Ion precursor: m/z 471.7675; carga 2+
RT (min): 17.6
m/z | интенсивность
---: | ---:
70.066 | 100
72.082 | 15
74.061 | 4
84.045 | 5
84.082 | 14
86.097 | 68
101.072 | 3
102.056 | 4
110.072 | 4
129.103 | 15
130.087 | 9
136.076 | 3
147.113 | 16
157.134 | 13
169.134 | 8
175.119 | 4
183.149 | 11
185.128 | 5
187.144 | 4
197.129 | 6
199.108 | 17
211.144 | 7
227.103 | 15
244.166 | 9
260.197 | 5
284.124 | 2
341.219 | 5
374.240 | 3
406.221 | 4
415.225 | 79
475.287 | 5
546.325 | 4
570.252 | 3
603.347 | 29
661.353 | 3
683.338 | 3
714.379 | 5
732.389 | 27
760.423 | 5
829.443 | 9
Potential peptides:
  LPEGATNIK [0.99]
Elemental formula: C41H71N11O14; Calculated mass: 941.5182 Da; Mass error: +2.4 ppm; Intensity explained: 84%; Bond coverage: 8 of 8; Observed mass: 941.520 Da; Residues the ladder does not order: none
Fragment ions:
P immonium 70.066
T immonium 74.061
E-H2O immonium 84.045
K-NH3 immonium 84.082
L/I immonium 86.097
E immonium 102.056
y1-H2O 129.103
y1-NH3 130.087
y1 147.113
a2 183.149
internal PE-CO 199.108
b2 211.144
internal PE 227.103
y2 260.197
internal PEG 284.124
y3 374.240
y8-H2O++ 406.221
y8++ 415.225
y4 475.287
y5 546.325
internal PEGATN 570.252
y6 603.347
b7 683.338
y7-H2O 714.379
y7 732.389
y8 829.443

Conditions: The protein sample was treated with trypsin for digestion. Fragmented by HCD.